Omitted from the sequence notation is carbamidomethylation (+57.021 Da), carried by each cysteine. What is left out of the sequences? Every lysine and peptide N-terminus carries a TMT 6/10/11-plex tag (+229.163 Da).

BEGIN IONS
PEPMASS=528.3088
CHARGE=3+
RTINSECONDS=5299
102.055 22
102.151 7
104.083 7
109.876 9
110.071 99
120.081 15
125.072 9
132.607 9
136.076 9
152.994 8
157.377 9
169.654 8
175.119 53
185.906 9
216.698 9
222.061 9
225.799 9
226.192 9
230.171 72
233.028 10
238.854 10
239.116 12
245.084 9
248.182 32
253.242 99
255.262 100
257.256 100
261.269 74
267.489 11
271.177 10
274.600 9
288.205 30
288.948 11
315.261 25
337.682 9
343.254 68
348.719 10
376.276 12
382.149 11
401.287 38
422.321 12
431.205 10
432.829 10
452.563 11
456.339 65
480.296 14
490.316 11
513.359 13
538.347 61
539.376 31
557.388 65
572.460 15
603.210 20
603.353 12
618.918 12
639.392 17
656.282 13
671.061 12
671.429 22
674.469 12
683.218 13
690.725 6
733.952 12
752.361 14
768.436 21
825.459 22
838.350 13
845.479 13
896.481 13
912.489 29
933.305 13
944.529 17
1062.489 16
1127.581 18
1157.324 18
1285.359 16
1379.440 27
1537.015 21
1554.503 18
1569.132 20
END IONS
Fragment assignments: 175.119 (y1+ +R); 288.205 (y2+ +L); 401.287 (y3+ +I); 538.347 (y4+ +H); 639.392 (y5+ +T); 768.436 (y6+ +E); 825.459 (y7+ +G); 912.489 (y8+ +S); 1127.581 (y10+ +TN); 343.254 (b1+ +I); 456.339 (b2+ +I); 557.388 (b3+ +T); 671.429 (b4+ +N); 944.529 (b7+ +SGE); 271.177 (y2-NH3+); 539.376 (b3-H2O+); 315.261 (a1+); 102.055 (immonium E); 110.071 (immonium H); 230.171 (intact tag)
Assignment: IITNSGETHILR
Probability: 0.99
Modifications: only the fixed ones | Molecular formula: C66[13C]4H120N19[15N]O21 | Calculated monoisotopic mass: 1581.9041 Da | Precursor mass error: +0.3 ppm | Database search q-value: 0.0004 | Neutral mass: 1581.905 Da | Residues the ladder does not order: none

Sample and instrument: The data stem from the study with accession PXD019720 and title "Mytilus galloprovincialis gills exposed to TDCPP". Sampled organism(s): Mytilus galloprovincialis. Recorded for this sample: run type: fraction series; material: gills; mixed conditions: control, solvent control (acetone) and TDCPP 10 µg/L at 7 and 28 days; extract: high pH reversed-phase peptide fraction; fraction: fraction 8. Digestion: trypsin. The experiment used LTQ Orbitrap Elite as its mass spectrometer.